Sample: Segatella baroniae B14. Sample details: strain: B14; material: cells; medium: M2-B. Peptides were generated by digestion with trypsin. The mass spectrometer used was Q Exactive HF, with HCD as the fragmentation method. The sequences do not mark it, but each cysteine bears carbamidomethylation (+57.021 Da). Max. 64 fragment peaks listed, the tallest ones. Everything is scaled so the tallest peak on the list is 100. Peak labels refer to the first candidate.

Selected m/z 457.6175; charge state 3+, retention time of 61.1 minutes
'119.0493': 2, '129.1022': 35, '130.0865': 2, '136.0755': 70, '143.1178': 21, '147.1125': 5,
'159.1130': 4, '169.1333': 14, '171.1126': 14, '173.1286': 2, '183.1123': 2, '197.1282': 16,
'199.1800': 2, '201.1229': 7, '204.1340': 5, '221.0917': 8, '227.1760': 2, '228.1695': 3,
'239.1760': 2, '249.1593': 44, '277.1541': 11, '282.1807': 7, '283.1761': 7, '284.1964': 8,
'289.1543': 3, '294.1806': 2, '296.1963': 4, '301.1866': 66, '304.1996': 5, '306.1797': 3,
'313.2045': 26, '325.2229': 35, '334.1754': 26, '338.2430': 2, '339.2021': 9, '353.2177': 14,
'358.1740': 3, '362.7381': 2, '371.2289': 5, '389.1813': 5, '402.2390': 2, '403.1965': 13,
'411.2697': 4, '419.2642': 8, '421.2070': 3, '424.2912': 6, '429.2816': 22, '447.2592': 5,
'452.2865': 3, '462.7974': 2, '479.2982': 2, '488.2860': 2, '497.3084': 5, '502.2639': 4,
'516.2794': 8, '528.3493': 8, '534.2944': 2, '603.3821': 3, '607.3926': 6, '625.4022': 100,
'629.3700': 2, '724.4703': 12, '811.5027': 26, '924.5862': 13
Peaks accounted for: y1-H2O 129.10, y1-NH3 130.09, imm. Y 136.08, internal-GI-CO 143.12, y1 147.11, internal-VP-CO 169.13, internal-GI 171.11, internal-LS-CO 173.13, internal-LS-H2O 183.11, internal-VP 197.13, internal-IL-CO 199.18, internal-LS 201.12, y2 204.13, internal-YG 221.09, internal-IL 227.18, internal-VK 228.17, a2 249.16, b2 277.15, y3-H2O 283.18, internal-GIL 284.20, internal-VPV 296.20, y3 301.19, a3 306.18, y6 2+ 313.20, internal-PVK 325.22, b3 334.18, y7 2+ 362.74, internal-GILS 371.23, y4-H2O 411.27, a4 419.26, internal-VPVK 424.29, y4 429.28, b4 447.26, y9 2+ 462.80, internal-PVKPG 479.30, y5 528.35, y6 625.40, y7 724.47, y8 811.50, y9 924.59
Plausible peptides:
1. IYGILSVPVKPGK - 0.99
Modified residues: none; Cleavages seen: 11 of 12; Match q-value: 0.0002; Protein match: Cephalosporin-C deacetylase (PBR_0355, D8DY06); Residues: 156-168; Organism: Segatella baroniae